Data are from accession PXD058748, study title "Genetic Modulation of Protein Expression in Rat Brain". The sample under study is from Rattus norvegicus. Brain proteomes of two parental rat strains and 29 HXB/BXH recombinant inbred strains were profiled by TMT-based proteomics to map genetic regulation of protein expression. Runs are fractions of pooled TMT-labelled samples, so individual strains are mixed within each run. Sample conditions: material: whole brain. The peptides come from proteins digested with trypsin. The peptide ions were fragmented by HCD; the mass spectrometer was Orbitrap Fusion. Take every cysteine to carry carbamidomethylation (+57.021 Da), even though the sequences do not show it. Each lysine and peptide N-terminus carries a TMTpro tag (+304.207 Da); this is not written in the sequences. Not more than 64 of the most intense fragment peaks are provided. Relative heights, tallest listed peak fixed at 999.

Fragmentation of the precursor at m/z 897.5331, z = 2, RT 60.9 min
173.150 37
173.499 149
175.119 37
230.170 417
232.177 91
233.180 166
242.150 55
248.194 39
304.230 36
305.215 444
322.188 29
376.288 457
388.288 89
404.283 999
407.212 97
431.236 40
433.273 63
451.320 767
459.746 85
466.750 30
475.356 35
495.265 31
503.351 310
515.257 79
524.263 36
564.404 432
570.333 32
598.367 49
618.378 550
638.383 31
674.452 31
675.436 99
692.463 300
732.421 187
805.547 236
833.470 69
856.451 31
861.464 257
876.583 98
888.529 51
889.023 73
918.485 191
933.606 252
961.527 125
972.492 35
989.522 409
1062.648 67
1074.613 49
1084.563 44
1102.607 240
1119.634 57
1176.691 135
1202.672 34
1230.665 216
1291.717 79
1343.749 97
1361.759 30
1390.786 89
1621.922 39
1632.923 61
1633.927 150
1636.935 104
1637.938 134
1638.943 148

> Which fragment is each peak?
{"internal LQ": 242.15, "whole tag": 305.22, "a1+": 376.29, "b1+": 404.28, "y1+": 451.32, "a2+": 475.36, "b2+": 503.35, "y2+": 564.40, "b3+": 618.38, "y3-H2O+": 674.45, "y3-NH3+": 675.44, "y3+": 692.46, "b4+": 732.42, "y4+": 805.55, "a5+": 833.47, "b5+": 861.46, "y5+": 876.58, "precursor-H2O++": 888.53, "precursor-NH3++": 889.02, "b6+": 918.49, "y6+": 933.61, "a7+": 961.53, "b7-NH3+": 972.49, "b7+": 989.52, "y7+": 1062.65, "a8+": 1074.61, "b8+": 1102.61, "y8+": 1176.69, "a9+": 1202.67, "b9+": 1230.67, "y9+": 1291.72, "b10+": 1343.75, "y10+": 1390.79}

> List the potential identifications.
VVDNEGALQLK
Match confidence: very strong

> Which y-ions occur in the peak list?
y1, y2, y3, y4, y5, y6, y7, y8, y9 and y10.

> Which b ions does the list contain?
b1, b2, b3, b4, b5, b6, b7, b8, b9 and b10.